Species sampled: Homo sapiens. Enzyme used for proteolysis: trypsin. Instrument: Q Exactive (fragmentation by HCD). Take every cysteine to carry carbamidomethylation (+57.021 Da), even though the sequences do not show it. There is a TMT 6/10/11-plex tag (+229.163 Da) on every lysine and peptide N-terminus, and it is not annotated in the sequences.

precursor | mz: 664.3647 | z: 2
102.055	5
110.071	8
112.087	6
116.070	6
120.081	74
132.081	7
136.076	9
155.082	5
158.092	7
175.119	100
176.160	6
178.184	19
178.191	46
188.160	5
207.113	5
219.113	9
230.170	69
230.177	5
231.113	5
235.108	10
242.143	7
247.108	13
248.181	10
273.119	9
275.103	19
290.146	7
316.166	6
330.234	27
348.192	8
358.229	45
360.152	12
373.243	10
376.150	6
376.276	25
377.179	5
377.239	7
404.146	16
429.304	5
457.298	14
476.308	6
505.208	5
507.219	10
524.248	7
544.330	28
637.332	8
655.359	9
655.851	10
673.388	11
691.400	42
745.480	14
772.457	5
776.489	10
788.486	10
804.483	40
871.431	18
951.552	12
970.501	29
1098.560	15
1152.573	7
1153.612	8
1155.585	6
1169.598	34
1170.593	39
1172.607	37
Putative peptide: QVSFLFSDR
How sure: high
Modifications: only the fixed ones
Monoisotopic mass: 1326.7135 Da
Share of listed intensity explained: 60%
Cleavages seen: 8 of 8
Neutral mass: 1326.715 Da
Order not shown by the fragments: none
Peak labels: Imm-R-NH3 112.087, Imm-F 120.081, y1-NH3 158.092, y1 175.119, internal SF-CO 207.113, intact tag 230.170, internal SF 235.108, y2-NH3 273.119, y2 290.146, a1 330.234, internal SFL 348.192, b1 358.229, y3-NH3 360.152, y3 377.179, a2 429.304, b2 457.298, y4-NH3 507.219, y4 524.248, b3 544.330, y5 637.332, prec-H2O^2 655.359, prec-NH3^2 655.851, b4-H2O 673.388, b4 691.400, a5 776.489, b5 804.483, y7 871.431, b6 951.552, y8 970.501, b8 1153.612